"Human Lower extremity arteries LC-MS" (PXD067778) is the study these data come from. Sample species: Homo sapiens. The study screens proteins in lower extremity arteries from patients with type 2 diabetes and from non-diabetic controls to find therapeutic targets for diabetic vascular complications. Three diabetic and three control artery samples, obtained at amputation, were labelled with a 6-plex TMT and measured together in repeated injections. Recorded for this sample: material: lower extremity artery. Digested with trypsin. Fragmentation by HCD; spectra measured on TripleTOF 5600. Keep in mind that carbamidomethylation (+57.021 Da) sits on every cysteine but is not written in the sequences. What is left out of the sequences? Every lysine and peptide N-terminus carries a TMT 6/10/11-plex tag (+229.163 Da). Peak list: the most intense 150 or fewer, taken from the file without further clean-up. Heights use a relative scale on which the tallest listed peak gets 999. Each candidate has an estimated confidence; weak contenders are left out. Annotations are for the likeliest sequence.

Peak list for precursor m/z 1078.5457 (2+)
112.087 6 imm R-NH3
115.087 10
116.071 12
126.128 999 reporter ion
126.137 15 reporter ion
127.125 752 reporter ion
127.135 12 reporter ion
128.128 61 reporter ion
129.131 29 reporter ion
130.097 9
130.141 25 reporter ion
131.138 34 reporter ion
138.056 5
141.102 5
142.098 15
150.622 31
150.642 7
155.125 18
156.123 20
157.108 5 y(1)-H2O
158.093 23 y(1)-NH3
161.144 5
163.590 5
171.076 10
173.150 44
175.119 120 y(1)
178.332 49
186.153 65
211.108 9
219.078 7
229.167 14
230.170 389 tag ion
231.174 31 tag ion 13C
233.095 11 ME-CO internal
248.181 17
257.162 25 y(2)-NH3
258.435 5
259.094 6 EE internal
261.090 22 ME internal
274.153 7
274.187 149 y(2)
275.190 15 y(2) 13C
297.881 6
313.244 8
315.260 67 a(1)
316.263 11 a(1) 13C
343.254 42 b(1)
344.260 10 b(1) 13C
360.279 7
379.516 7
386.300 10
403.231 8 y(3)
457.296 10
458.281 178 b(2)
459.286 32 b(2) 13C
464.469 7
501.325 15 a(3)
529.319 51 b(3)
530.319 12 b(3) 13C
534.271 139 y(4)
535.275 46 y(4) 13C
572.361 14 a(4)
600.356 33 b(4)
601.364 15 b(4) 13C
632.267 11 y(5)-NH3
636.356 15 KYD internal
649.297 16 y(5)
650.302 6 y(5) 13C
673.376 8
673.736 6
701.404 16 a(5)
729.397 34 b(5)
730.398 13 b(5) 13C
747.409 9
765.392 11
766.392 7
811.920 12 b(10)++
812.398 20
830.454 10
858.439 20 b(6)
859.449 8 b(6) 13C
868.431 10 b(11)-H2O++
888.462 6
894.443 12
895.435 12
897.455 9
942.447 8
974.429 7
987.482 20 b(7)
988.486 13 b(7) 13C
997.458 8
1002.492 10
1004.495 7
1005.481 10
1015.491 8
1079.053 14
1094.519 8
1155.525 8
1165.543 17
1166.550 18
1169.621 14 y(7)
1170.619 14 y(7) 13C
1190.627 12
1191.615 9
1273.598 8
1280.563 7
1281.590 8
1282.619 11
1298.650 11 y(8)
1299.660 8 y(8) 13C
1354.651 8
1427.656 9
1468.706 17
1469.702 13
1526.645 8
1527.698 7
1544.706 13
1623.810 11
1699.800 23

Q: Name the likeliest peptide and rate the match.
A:
#1 IDAAEEEKYDMEVR	90%

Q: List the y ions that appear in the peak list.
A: y1, y2, y3, y4, y5, y7 and y8.

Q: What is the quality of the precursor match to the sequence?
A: theoretical_mz=1078.5509; error=-4.8 ppm.

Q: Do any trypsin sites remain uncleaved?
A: 1 (after K8).

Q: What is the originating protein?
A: Troponin I, fast skeletal muscle (TNNI2, P48788), residues 72 to 85.